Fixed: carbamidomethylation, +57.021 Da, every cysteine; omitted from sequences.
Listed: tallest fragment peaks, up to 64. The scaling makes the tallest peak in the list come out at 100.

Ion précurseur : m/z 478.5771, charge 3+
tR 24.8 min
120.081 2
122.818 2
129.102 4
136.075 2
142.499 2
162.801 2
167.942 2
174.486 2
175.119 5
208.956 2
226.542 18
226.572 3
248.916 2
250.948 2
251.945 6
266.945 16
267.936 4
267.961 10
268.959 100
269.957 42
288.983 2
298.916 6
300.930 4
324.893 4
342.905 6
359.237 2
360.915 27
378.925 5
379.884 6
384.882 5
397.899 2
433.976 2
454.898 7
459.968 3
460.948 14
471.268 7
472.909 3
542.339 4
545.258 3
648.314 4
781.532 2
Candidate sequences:
1. RSLNVSECEIAR (fairly confident, 90%)
Modified residues: only the fixed ones | Molecular formula: C57H100N20O21S | Precursor mass error: +0.1 ppm | Matched intensity: 6% | Source protein: Coronin (FOMPIDRAFT_1026006, S8DUH9) | Position in protein: 337-348 | Neutral mass: 1432.709 Da
Annotation:
120.081 2 [none]
122.818 2 [none]
129.102 4 [none]
136.075 2 [none]
142.499 2 [none]
162.801 2 [none]
167.942 2 [none]
174.486 2 [none]
175.119 5 [y1]
208.956 2 [none]
226.542 18 [none]
226.572 3 [none]
248.916 2 [none]
250.948 2 [none]
251.945 6 [none]
266.945 16 [none]
267.936 4 [none]
267.961 10 [none]
268.959 100 [none]
269.957 42 [none]
288.983 2 [none]
298.916 6 [none]
300.930 4 [none]
324.893 4 [none]
342.905 6 [none]
359.237 2 [y3]
360.915 27 [none]
378.925 5 [none]
379.884 6 [none]
384.882 5 [none]
397.899 2 [none]
433.976 2 [none]
454.898 7 [none]
459.968 3 [none]
460.948 14 [none]
471.268 7 [b4]
472.909 3 [parent-NH3+++]
542.339 4 [none]
545.258 3 [none]
648.314 4 [y5]
781.532 2 [none]

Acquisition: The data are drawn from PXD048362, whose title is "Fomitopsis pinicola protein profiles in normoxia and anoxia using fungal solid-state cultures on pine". Organism of origin: Fomitopsis pinicola. Enzyme used for proteolysis: trypsin. For these measurements the instrument was Orbitrap Exploris 480.